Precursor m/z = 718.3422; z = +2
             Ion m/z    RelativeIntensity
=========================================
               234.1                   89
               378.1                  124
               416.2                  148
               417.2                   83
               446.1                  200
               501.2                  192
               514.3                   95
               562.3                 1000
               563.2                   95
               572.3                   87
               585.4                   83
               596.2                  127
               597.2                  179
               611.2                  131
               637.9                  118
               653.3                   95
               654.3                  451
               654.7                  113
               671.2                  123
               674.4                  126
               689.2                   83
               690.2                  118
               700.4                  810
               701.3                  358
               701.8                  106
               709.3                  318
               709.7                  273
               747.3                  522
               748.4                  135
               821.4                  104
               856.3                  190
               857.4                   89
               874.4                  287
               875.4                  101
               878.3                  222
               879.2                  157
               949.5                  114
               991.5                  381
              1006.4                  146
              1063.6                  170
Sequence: LTSAGGAMGQPSGSSK (confidence 0.99)
PTMs: none | Formula: C57H98N18O23S | Calculated mass: 1434.6773 Da | Explained intensity: 49% | Backbone bonds with an ion: 10 of 15 | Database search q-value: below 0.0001 | Residues the ladder does not order: L1-T2, S3-A4, P11-S12, G13-S14, S15-K16
Assigned peaks:
- 234.1: y2
- 378.1: y4
- 562.3: y6
- 690.2: y7
- 747.3: y8
- 878.3: y9
- 949.5: y10
- 1006.4: y11
- 1063.6: y12
- 611.2: y14++
- 689.2: b8
- 874.4: b10
- 671.2: b8-H2O
- 856.3: b10-H2O
- 709.3: parent-H2O++
- 563.2: y6 isotope
- 748.4: y8 isotope
- 875.4: b10 isotope
- 879.2: y9 isotope

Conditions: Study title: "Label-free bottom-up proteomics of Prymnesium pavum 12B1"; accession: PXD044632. This one is from Prymnesium parvum. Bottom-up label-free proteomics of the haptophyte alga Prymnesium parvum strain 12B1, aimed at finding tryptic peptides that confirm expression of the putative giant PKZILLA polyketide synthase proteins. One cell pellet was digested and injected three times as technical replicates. Sample details: strain: 12B1; material: lyophilized cell pellet; extract: tryptic peptides (urea/SDS lysate). The peptides come from proteins digested with trypsin. MS2 spectra: CID, acquired on Orbitrap Fusion. MS2 resolution: low (0.5 m/z tolerance).